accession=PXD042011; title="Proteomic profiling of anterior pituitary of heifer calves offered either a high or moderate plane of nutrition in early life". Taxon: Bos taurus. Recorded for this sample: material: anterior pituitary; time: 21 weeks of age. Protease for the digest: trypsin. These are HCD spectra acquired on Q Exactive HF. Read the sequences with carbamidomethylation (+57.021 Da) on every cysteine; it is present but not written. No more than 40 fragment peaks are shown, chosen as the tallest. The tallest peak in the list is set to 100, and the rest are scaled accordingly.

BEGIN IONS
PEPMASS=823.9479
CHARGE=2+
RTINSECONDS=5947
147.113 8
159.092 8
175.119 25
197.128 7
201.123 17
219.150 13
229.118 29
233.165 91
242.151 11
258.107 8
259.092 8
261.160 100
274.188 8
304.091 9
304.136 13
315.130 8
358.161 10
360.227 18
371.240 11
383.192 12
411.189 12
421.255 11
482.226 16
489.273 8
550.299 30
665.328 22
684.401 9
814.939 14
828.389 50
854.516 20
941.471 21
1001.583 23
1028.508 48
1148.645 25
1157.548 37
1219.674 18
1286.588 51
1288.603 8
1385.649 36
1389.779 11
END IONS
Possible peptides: {"QEGLAFFGIELAPVR": 0.99}
PTMs: none
Calculated monoisotopic mass: 1645.8828 Da
Error: -0.9 ppm
Explained intensity: 25%
Cleavages seen: 10 of 14
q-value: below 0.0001
Stretches of unproven order: Q1-E2, G8-I9, E10-A12
Peak annotations: 175.119: y1; 274.188: y2; 371.240: y3; 684.401: y6; 854.516: y8; 1001.583: y9; 1148.645: y10; 1219.674: y11; 1389.779: y13; 258.107: b2; 315.130: b3; 411.189: b4-NH3; 482.226: b5-NH3; 814.939: precursor-H2O++; 242.151: int(GLA)
Probably mixed in: LFVEESIYDEFVR/2 at m/z 823.41, with 261.160: b2; 360.227: b3; 421.255: y3; 489.273: b4; 550.299: y4; 665.328: y5; 828.389: y6; 941.471: y7; 1028.508: y8; 1157.548: y9; 1286.588: y10; 1385.649: y11